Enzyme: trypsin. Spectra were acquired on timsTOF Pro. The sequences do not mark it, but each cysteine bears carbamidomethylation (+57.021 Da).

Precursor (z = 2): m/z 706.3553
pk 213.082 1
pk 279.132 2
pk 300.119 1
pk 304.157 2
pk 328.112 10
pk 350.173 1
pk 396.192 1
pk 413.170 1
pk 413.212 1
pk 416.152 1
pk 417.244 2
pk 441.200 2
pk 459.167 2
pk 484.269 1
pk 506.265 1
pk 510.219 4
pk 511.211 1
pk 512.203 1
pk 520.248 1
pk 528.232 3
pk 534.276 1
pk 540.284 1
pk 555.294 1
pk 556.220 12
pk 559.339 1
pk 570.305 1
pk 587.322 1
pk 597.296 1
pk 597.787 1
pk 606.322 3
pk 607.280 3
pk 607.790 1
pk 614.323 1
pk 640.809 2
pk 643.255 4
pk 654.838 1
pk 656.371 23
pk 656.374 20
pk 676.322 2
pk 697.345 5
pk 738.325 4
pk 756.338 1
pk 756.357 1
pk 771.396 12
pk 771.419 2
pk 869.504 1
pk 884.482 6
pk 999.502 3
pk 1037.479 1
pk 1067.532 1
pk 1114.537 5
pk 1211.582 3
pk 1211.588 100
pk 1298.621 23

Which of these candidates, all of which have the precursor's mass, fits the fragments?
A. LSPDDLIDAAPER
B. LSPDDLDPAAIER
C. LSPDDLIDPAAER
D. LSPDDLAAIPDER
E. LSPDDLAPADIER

It is B, LSPDDLDPAAIER. Matched fragment ions of the b and y series: 8 for A, 11 for B, 8 for C, 8 for D and 9 for E.

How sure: 99%
Assignments: 300.119 internal SPD; 304.157 y2; 328.112 internal PDD; 417.244 y3; 441.200 internal PDDL; 510.219 b5-H2O; 528.232 b5; 556.220 internal PDDLD; 597.296 y11-H2O++; 597.787 y11-NH3++; 640.809 y12-H2O++; 656.371 y6; 697.345 precursor-H2O++; 738.325 b7-H2O; 756.338 b7; 771.396 y7; 884.482 y8; 999.502 y9; 1114.537 y10; 1211.588 y11; 1298.621 y12